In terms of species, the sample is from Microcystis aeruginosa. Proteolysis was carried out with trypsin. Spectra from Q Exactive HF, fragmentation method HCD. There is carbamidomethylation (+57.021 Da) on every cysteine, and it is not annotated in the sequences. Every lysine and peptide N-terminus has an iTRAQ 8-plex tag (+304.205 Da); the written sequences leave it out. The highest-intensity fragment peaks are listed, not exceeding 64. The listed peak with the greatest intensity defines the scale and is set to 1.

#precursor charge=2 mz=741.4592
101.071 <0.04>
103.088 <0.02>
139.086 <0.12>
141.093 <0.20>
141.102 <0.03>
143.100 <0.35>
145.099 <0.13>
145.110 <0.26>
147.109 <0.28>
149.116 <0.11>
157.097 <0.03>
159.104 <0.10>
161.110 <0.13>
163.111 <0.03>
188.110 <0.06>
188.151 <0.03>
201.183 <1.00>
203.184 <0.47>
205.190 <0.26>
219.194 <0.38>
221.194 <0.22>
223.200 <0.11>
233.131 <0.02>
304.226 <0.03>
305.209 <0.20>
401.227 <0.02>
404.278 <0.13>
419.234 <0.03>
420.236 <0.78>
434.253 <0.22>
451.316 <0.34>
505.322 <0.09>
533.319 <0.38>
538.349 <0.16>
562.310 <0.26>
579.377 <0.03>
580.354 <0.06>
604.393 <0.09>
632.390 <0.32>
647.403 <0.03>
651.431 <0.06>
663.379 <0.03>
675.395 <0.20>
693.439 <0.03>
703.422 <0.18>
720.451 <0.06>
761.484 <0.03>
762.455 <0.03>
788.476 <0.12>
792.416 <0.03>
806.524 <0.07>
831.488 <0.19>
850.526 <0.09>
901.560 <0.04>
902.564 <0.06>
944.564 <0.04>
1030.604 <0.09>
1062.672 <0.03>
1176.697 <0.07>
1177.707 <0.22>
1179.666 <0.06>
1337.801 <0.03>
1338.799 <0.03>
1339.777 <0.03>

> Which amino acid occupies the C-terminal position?
K = lysine.

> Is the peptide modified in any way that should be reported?
No, nothing to report.

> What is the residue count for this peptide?
The peptide has 8 residues.

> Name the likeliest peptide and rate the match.
DLVAQLSK [near certain]

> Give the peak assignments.
- immonium Q, 101.071
- intact tag, 305.209
- b1, 420.236
- y1, 451.316
- a2, 505.322
- b2, 533.319
- y2, 538.349
- a3, 604.393
- b3, 632.390
- y3, 651.431
- b4, 703.422
- y4-H2O, 761.484
- y4-NH3, 762.455
- b5, 831.488
- y5, 850.526
- b6, 944.564
- y7, 1062.672